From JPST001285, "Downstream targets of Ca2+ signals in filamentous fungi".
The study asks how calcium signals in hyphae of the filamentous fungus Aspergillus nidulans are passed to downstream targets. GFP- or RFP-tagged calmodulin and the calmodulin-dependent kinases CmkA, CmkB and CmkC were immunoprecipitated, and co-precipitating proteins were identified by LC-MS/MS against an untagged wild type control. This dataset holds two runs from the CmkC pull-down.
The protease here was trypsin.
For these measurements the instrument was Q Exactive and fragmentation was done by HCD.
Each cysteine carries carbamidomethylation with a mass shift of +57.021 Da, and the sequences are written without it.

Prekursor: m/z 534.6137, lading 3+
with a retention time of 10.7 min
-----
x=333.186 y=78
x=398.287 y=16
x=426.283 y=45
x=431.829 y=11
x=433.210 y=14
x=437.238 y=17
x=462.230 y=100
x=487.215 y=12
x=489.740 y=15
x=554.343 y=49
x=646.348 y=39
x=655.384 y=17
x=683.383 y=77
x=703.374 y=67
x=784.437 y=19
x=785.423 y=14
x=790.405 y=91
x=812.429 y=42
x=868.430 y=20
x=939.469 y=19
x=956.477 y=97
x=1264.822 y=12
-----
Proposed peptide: IRGVQEESGLAETGR
Confidence in the match: 0.99
Mods: none | Chemical formula: C65H112N22O25 | Matched intensity: 82% | Precursor neutral mass: 1600.819 Da
Assignments:
333.186	y3 +TGR
462.230	y4 +E
646.348	y6 +LA
703.374	y7 +G
790.405	y8 +S
426.283	b4
554.343	b5 +Q
683.383	b6 +E
812.429	b7 +E
956.477	b9 +SG
398.287	a4
655.384	a6